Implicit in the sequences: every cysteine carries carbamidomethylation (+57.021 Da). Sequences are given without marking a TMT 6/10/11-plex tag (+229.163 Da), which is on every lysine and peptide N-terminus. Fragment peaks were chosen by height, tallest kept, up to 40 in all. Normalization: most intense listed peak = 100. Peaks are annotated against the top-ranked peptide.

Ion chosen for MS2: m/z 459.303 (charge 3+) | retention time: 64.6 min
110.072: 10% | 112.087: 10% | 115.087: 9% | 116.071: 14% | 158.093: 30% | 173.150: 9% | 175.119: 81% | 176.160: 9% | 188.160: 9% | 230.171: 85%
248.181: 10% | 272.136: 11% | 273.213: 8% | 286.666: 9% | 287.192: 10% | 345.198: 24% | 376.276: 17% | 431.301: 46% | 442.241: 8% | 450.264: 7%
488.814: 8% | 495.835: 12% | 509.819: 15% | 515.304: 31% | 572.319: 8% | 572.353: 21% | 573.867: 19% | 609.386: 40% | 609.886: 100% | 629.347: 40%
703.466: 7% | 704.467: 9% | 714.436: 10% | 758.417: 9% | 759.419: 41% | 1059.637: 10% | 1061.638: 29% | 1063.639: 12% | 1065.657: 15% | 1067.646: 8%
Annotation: y1 at 376.276, y4(2+) at 431.301, y5(2+) at 488.814, b1 at 287.192, b3 at 515.304, whole tag at 230.171
Shortlist:
* GLDGAKK - probable
PTMs: only the fixed ones | Formula: C53[13C]12H113N12[15N]3O16 | Theoretical neutral mass: 1374.8803 Da | Bonds covered: 4 of 6 | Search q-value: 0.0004 | Taxon: Homo sapiens | Precursor neutral mass: 1374.887 Da

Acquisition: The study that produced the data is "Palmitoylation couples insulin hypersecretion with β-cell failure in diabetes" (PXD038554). The biological source of the sample is Mus musculus. Enzyme: trypsin. The instrument used was Q Exactive HF.